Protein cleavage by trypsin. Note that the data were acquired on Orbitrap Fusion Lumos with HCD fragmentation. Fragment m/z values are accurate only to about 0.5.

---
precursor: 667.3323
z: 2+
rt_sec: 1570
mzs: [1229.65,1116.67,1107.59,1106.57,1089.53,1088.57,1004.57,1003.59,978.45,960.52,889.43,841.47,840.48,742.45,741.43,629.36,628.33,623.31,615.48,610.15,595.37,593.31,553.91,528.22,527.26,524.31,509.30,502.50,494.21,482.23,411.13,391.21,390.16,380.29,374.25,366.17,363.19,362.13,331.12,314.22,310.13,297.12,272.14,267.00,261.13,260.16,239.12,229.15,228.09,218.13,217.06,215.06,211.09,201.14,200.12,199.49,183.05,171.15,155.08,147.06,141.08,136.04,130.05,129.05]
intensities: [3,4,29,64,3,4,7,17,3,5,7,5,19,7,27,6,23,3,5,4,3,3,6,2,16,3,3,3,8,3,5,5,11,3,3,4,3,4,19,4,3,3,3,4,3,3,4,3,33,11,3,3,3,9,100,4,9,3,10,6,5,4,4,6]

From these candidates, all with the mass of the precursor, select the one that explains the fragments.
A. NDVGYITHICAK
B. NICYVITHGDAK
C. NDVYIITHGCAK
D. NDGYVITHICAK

The answer is NICYVITHGDAK, option B. The matched b and y ions number 4 for A, 18 for B, 4 for C and 5 for D.

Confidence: secure
Annotation: y1-H2O 129.05 | imm Y 136.04 | y1 147.06 | a2 200.12 | b2-NH3 211.09 | y2 218.13 | b2 228.09 | b3-NH3 314.22 | b3 331.12 | y4 390.16 | b4 494.21 | y5-H2O 509.30 | y5 527.26 | y5 iso1 528.22 | y10^2+ 553.91 | b5 593.31 | y6 628.33 | y6 iso1 629.36 | y7 741.43 | y7 iso1 742.45 | y8 840.48 | y8 iso1 841.47 | y9 1003.59 | y9 iso1 1004.57 | y10 1106.57 | y10 iso1 1107.59